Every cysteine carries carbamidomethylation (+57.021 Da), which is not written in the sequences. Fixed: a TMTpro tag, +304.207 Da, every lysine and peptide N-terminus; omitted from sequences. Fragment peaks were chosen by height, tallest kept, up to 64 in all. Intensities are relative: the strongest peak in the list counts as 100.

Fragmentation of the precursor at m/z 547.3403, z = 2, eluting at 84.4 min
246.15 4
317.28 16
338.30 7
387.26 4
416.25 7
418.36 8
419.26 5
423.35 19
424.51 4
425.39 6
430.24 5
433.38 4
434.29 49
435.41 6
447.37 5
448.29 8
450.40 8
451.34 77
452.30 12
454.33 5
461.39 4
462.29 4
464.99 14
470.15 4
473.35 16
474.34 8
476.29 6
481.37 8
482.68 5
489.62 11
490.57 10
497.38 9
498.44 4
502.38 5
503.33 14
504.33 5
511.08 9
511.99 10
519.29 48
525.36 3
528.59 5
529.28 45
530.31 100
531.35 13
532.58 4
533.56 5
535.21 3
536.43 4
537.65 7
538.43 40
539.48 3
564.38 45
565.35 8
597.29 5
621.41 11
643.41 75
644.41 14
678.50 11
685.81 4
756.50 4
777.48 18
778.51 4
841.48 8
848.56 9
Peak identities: 246.15 y_2, 416.25 y_4, 529.28 y_5, 678.50 b_3, 848.56 b_5, 538.43 parent-H2O(2+)
Top hit: M(ox)LIGLAR [90%]
Mods: oxidation on M1; Formula: C42[13C]7H89N11[15N]2O12S; Error: +1.0 ppm; Cleavages seen: 3 of 6; Source protein: Ran-binding protein 17 (RANBP17, Q9H2T7); Residues: 716-722; Protein's organism: Homo sapiens

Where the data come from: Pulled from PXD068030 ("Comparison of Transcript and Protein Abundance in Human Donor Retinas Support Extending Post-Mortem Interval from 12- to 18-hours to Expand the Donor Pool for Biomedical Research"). Species of origin: Homo sapiens. Sample details: material: retina (macular punch inferior to fovea); mixed in multiplex: post-mortem interval 12 h and 18 h, 7 donors; fraction: high pH fraction 23% acetonitrile. Proteolysis was carried out with trypsin. Instrument: Orbitrap Eclipse, CID. Low-resolution MS/MS; allow 0.5 m/z on fragment masses.